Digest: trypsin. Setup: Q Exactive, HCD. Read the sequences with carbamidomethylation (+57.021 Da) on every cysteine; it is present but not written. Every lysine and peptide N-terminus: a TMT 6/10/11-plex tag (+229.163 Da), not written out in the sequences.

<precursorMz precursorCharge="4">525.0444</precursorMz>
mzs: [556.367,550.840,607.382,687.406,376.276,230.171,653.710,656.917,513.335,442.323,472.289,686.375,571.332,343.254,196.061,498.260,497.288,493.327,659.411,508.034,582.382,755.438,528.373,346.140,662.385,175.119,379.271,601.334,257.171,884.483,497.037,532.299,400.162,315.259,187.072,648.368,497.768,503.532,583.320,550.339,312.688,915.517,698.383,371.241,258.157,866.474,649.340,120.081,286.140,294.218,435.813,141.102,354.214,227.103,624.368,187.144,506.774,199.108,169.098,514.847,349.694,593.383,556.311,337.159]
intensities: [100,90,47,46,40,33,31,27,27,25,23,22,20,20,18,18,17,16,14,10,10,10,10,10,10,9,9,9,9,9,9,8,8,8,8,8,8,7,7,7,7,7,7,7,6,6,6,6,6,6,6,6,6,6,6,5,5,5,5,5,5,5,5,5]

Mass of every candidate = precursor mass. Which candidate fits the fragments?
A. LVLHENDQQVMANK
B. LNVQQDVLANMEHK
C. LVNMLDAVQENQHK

It is C, LVNMLDAVQENQHK. The number of matched b and y ions is 3 for A, 5 for B and 13 for C.

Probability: 0.99
Ion assignments: {"230.171": "whole tag", "257.171": "y2^2", "286.140": "DAV internal", "312.688": "y3-NH3^2", "315.259": "a1", "343.254": "b1", "376.276": "y1", "442.323": "b2", "497.768": "y6-H2O^2", "498.260": "y6-NH3^2", "506.774": "y6^2", "513.335": "y2", "528.373": "a3", "556.311": "y7^2", "556.367": "b3", "624.368": "y3-NH3", "649.340": "y9^2", "659.411": "a4", "687.406": "b4", "755.438": "y4", "866.474": "y5-H2O", "884.483": "y5", "915.517": "b6"}